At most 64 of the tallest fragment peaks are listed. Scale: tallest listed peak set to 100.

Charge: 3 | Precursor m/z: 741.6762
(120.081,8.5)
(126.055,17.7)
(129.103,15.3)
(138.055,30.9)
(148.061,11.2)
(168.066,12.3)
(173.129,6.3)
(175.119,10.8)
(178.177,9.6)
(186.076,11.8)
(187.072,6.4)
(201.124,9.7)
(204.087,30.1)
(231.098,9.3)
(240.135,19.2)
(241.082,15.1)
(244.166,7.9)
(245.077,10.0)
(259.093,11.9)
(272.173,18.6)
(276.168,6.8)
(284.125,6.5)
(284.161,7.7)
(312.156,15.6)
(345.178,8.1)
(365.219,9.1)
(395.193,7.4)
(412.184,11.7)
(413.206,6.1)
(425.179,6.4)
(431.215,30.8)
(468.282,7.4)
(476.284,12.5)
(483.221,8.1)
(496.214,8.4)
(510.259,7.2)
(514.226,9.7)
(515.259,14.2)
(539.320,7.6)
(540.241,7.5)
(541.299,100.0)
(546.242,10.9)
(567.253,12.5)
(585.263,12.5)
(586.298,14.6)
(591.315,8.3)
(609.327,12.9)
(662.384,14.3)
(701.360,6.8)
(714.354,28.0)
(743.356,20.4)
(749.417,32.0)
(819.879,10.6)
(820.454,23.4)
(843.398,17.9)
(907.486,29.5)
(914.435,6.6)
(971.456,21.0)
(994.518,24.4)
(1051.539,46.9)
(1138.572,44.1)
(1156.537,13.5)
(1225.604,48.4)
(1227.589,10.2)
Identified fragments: y1 (175.119), internal-AAP (240.135), y2 (272.173), internal-PGE (284.125), internal-PGEQ (412.184), b6-H2O (425.179), internal-PGEQA (483.221), b7-H2O (496.214), b7 (514.226), y5 (515.259), internal-PGEQAG (540.241), b8-H2O (567.253), b8 (585.263), y6 (586.298), y8 (714.354), y19 2+ (819.879), y9 (843.398), y10 (914.435), y11 (971.456), y14 (1156.537)
Matches:
* AGGEGAAAPGEQAGGAGAEGAAGGEPR	90%
Mods: none
Chemical formula: C88H139N31O37
Monoisotopic mass: 2221.9948 Da
Precursor mass error: +5.4 ppm
Bonds covered: 11 of 26
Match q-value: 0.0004
Protein: Myristoylated alanine-rich C-kinase substrate (Marcks, P26645)
Taxon: Mus musculus
Neutral mass: 2222.007 Da
Stretches of unproven order: A1-A7, P9-A13, G14-A16, G20-A21, G23-E25

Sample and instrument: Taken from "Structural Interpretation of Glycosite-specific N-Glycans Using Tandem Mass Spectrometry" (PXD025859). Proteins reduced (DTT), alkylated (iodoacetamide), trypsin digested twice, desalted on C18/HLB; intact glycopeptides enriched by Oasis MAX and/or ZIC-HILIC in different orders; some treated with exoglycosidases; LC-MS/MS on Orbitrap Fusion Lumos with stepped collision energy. Sample conditions: organism: Mus musculus; material: brain; treatment: sialidase. Proteins were digested with trypsin. Setup: Orbitrap Fusion Lumos, HCD.